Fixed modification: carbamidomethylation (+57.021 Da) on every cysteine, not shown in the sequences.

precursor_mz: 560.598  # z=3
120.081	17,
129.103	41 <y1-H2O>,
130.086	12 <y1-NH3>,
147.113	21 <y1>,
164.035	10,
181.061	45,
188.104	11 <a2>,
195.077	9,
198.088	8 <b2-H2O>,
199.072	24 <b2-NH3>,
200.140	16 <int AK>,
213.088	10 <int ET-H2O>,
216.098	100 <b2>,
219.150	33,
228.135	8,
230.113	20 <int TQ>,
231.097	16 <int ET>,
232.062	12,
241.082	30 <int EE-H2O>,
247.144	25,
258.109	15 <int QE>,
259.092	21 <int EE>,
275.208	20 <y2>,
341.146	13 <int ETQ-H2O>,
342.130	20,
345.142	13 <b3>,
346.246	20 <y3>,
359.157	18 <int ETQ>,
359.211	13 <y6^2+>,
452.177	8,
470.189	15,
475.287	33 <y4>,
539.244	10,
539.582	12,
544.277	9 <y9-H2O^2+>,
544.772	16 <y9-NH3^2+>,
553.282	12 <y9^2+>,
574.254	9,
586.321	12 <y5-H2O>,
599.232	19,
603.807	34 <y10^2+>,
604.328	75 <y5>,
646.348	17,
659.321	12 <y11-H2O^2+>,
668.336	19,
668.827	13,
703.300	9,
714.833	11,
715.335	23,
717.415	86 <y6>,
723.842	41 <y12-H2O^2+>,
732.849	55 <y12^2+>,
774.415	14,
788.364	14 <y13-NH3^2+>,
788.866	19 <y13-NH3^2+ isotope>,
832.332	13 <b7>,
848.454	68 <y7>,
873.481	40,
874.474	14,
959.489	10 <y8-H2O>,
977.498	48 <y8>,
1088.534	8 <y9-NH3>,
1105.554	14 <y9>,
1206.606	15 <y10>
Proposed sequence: SQEETQEMLEEAKK
Confidence: secure, 99%
PTMs: none; Theoretical neutral mass: 1678.7720 Da; Matched intensity: 72%; Source protein: Prefoldin subunit 4 (PFDN4, Q9NQP4); Location: 79-92; Organism: Homo sapiens; Measured neutral mass: 1678.772 Da; Stretches of unproven order: S1-Q2

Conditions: Organism of origin: Homo sapiens. Spectra were acquired by HCD fragmentation.